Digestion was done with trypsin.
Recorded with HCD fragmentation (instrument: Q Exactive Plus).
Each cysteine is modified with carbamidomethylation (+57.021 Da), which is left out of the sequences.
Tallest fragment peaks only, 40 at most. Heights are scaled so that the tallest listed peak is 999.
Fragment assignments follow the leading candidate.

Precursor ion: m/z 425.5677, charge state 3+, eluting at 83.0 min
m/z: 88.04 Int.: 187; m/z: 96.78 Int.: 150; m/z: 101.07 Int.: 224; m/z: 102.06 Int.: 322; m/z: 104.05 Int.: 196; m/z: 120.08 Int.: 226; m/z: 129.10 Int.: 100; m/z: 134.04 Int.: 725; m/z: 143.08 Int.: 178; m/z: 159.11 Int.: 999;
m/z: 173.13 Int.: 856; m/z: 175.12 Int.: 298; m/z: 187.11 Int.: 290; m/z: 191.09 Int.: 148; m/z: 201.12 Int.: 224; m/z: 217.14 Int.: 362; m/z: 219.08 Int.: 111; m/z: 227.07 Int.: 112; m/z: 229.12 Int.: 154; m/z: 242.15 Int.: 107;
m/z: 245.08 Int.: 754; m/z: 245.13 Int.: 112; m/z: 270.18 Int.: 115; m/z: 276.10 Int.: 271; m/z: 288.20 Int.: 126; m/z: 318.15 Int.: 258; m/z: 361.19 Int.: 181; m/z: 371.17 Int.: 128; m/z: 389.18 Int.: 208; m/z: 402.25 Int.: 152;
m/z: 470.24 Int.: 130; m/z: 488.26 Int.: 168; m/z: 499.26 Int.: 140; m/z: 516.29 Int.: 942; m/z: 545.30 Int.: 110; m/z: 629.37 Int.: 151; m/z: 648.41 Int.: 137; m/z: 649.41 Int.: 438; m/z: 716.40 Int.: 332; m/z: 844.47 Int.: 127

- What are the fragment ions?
  175.12,y1 +R
288.20,y2 +I
402.25,y3 +N
516.29,y4 +N
629.37,y5 +L
716.40,y6 +S
844.47,y7 +Q
187.11,b2 +SV
318.15,b3 +M
499.26,y4-NH3
159.11,a2
101.07,imm Q
104.05,imm M

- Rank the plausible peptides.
  SVMLQSLNNIR
Chance of being right: 0.99

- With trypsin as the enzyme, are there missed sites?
  Missed cleavages: none.

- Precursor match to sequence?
  We calculate m/z 425.5677, so the error is 0.0 ppm.

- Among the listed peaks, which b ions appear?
  b2 and b3.